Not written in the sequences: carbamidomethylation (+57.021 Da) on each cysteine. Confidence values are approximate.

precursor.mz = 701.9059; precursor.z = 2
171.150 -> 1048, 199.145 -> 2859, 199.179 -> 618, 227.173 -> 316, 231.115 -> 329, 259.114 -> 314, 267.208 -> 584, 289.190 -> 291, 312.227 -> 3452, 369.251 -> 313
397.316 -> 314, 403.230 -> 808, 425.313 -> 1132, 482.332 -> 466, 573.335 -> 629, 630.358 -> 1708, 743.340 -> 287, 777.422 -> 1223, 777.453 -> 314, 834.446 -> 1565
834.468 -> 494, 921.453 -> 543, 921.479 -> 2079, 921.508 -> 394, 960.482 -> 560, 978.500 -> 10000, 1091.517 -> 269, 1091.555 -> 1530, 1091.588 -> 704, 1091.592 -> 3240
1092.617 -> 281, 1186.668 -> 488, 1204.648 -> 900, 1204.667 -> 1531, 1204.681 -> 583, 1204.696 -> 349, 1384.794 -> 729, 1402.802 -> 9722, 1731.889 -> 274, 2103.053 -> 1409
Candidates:
1) VVIIGSGFGGLNAAK (prob. 99%)
Modifications: none | Error: -0.5 ppm | Intensity explained: 76% | Cleavages seen: 10 of 14 | Precursor neutral mass: 1401.797 Da
Peaks accounted for:
mz,ion
171.150,a2
199.145,b2
199.179,internal-II-CO
227.173,internal-II
289.190,y3
312.227,b3
397.316,a4
403.230,y4
425.313,b4
482.332,b5
573.335,y6
630.358,y7
777.422,y8
834.446,y9
921.479,y10
960.482,y11-H2O
978.500,y11
1091.588,y12
1186.668,y13-H2O
1204.667,y13
1402.802,prec

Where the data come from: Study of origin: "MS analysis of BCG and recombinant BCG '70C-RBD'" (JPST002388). The study checks expression of a recombinant fusion protein (MPB70 C-terminal region with the SARS-CoV-2 spike receptor-binding domain) in Mycobacterium bovis BCG. Culture filtrate and cell lysate of parental BCG and recombinant BCG 70C-RBD were separated by SDS-PAGE, and bands near 40 and 60 kDa were analysed by LC-MS/MS. Experimental condition: organism: Mycobacterium bovis BCG; medium: Sauton medium; extract: SDS-PAGE gel band, in-gel trypsin digest. Enzyme used for proteolysis: trypsin. Instrument of acquisition: TripleTOF 5600.